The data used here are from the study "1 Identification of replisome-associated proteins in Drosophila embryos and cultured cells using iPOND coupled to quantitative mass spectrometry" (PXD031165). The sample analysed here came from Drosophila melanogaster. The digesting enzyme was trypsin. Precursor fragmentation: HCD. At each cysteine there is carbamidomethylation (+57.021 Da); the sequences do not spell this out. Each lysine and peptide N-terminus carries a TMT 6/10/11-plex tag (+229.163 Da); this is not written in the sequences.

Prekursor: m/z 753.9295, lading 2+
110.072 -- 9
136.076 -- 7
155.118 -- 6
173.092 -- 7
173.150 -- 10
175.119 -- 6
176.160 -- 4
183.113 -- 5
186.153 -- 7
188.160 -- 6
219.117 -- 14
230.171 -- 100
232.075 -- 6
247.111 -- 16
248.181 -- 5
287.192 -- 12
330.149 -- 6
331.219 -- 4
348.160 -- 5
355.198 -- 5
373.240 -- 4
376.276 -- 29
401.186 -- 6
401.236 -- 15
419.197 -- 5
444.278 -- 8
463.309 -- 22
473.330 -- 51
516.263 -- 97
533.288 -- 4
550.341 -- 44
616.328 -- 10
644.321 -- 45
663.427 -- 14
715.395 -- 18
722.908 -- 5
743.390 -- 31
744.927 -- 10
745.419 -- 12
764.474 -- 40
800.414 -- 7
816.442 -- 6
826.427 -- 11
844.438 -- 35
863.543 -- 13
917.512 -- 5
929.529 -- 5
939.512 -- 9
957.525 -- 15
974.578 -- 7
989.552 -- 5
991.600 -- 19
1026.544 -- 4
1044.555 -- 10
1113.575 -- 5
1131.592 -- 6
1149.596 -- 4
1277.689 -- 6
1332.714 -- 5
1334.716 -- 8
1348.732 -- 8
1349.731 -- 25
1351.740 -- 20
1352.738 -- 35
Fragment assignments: 230.17: whole tag; 287.19: b1; 373.24: a2; 376.28: y1; 401.24: b2; 463.31: y2; 516.26: b3; 550.34: y3; 616.33: a4; 644.32: b4; 663.43: y4; 715.40: a5; 743.39: b5; 744.93: precursor-18^2+; 745.42: precursor-17^2+; 764.47: y5; 816.44: a6; 826.43: b6-18; 844.44: b6; 863.54: y6; 929.53: a7; 939.51: b7-18; 957.53: b7; 974.58: y7-17; 991.60: y7; 1026.54: b8-18; 1044.56: b8; 1113.58: b9-18; 1131.59: b9
Peptide call: GNDQVTISSK (very strong, 99%)
PTMs: only the fixed ones
Chemical formula: C58[13C]8H113N15[15N]2O22
Monoisotopic mass: 1505.8455 Da
Precursor error: -0.7 ppm
Bond coverage: 9 of 9
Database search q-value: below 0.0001
Residues whose order the peaks leave open: none